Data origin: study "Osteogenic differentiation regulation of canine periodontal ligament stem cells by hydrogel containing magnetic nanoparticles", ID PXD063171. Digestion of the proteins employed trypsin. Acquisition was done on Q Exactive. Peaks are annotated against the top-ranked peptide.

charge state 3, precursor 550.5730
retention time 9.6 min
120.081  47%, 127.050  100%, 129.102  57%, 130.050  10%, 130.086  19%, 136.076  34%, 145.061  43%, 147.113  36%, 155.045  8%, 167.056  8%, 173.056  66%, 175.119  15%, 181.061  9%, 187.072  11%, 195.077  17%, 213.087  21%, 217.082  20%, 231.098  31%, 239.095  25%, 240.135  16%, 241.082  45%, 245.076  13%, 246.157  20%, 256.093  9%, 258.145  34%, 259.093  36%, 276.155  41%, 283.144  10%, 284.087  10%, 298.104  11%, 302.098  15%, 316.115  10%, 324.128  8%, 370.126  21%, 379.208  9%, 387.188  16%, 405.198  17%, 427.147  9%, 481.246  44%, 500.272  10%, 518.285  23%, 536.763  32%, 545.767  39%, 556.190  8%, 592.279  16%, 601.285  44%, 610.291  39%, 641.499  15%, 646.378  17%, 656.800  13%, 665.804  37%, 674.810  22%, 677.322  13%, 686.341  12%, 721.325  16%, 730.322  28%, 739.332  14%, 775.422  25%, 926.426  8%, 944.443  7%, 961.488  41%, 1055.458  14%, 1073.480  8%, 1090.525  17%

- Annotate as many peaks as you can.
  129.10 = y1-H2O, 130.09 = y1-NH3, 145.06 = a2, 147.11 = y1, 155.05 = b2-H2O, 173.06 = b2, 187.07 = internal EG, 217.08 = internal DE-CO, 231.10 = internal EE-CO, 241.08 = internal EE-H2O, 245.08 = internal DE, 258.15 = y2-H2O, 259.09 = internal EE, 276.16 = y2, 284.09 = b3-H2O, 298.10 = internal EEG-H2O, 302.10 = b3, 316.12 = internal EEG, 379.21 = y6-H2O(2+), 387.19 = y3-H2O, 405.20 = y3, 481.25 = y8(2+), 500.27 = y4-H2O, 518.29 = y4, 536.76 = y9-H2O(2+), 545.77 = y9(2+), 601.29 = y10-H2O(2+), 610.29 = y10(2+), 646.38 = y5, 665.80 = y11-H2O(2+), 674.81 = y11(2+), 730.32 = y12-H2O(2+), 739.33 = y12(2+), 775.42 = y6, 961.49 = y8, 1090.53 = y9

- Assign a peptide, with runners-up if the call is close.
  1) GDEEEEGEEKLEEK (0.99)

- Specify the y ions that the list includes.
  y1, y2, y3, y4, y5, y6, y8, y9, y10, y11 and y12.

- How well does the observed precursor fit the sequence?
  The error is +1.2 ppm relative to the theoretical m/z of 550.5723.

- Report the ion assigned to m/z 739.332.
  m/z 739.332 corresponds to y12(2+), i.e. the last 12 residues (EEEEGEEKLEEK), charge 2+.

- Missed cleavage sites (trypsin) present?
  It contains 1, located after K10.